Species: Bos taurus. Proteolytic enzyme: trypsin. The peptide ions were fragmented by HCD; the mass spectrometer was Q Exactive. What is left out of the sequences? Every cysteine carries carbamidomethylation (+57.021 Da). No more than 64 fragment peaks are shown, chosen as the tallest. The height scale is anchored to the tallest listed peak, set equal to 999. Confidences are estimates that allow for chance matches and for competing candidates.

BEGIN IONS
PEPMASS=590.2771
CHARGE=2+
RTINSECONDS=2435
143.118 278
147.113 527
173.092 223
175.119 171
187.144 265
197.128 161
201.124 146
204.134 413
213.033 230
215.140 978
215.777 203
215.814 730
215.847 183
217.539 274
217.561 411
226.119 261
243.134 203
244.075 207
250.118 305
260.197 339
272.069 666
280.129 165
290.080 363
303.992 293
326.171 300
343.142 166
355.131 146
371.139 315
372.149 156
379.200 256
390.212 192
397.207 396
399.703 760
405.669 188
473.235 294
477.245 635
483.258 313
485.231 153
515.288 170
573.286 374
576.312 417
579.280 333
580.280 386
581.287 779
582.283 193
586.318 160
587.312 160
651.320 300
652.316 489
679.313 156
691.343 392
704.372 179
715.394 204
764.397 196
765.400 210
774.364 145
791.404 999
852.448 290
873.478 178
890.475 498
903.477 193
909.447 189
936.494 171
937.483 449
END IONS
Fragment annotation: 147.113 y1; 204.134 y2; 272.069 b2-H2O; 290.080 b2; 371.139 b3-H2O; 390.212 y3; 477.245 y4; 576.312 y5; 704.372 y6; 791.404 y7; 890.475 y8
Putative peptide: ECVSQVSWGK (0.99)
Mods: only the fixed ones; Calculated monoisotopic mass: 1178.5390 Da; Mass error: +0.5 ppm; Share of listed intensity explained: 25%; Bond coverage: 8 of 9; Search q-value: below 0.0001; Observed mass: 1178.540 Da; Stretches of unproven order: E1-C2